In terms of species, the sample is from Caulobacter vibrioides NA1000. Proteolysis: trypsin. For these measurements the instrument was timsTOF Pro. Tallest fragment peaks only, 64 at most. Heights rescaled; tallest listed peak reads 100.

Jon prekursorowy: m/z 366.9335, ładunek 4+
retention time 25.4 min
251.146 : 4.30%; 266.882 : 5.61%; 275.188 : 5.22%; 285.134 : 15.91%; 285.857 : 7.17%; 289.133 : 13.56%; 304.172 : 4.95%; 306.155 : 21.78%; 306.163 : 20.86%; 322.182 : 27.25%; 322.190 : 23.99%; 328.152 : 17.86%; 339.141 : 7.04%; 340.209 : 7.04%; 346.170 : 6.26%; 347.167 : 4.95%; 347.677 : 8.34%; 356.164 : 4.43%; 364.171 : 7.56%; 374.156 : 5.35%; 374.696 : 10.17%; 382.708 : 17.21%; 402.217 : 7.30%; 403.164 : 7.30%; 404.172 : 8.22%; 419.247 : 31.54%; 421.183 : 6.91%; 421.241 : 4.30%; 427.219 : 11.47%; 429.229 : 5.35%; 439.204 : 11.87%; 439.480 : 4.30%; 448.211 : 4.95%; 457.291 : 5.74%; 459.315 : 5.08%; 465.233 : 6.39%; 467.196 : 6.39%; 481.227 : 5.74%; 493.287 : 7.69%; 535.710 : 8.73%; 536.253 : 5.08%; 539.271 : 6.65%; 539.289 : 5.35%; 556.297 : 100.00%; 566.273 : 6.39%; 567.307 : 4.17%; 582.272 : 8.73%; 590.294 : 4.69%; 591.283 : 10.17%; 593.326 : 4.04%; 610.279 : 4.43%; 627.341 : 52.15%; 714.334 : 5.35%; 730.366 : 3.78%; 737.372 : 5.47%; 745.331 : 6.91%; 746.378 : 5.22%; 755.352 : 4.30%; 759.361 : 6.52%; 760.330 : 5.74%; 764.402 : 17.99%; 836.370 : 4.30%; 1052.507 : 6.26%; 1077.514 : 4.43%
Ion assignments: 289.133 [y2-NH3]; 306.163 [y2]; 322.190 [AHL internal]; 382.708 [y6²⁺]; 402.217 [y3-NH3]; 419.247 [y3]; 536.253 [b6-H2O]; 539.271 [y4-NH3]; 556.297 [y4]; 582.272 [PEAFH internal]; 627.341 [y5]; 764.402 [y6]
Best hit: QAGPEAFHAHLMR
Estimated confidence: 90%
Modifications: none | Chemical formula: C64H97N21O17S | Calculated monoisotopic mass: 1463.7092 Da | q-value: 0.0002 | Protein: 2-polyprenyl-6-methoxyphenol hydroxylase (CCNA_00106, A0A0H3C4H9) | Protein positions: 255-267 | Order not fixed by the main ion series: Q1-F7, M12-R13